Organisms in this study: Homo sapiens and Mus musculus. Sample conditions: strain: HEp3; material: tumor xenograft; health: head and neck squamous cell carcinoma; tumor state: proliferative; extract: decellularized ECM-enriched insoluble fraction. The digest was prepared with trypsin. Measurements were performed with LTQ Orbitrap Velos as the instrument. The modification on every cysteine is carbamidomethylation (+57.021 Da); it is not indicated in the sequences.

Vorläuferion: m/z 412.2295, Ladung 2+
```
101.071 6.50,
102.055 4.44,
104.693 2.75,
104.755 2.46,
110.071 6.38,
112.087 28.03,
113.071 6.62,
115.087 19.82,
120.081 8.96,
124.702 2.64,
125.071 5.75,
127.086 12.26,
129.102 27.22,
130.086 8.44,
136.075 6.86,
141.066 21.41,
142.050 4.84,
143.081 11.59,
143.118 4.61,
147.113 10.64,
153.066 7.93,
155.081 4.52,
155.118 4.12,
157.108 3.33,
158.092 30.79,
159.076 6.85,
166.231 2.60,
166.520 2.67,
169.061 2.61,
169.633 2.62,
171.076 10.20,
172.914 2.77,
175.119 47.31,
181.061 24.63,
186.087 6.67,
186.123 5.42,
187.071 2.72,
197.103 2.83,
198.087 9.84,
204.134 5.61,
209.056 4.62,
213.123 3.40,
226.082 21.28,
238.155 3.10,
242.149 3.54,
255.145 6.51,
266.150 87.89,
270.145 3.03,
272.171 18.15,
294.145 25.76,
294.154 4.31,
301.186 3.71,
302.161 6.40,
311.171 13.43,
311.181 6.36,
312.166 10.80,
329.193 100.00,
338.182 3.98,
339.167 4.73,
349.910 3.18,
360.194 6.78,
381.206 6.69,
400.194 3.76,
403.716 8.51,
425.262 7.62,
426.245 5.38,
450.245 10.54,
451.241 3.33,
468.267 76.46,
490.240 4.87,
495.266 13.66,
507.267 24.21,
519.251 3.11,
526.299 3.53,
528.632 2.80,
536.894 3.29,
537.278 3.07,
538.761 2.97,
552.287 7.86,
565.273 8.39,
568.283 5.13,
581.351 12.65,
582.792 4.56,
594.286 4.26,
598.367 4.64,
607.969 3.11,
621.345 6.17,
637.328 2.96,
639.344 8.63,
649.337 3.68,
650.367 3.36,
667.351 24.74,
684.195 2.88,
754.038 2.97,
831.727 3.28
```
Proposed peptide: no peptide assigned
Observed mass: 822.444 Da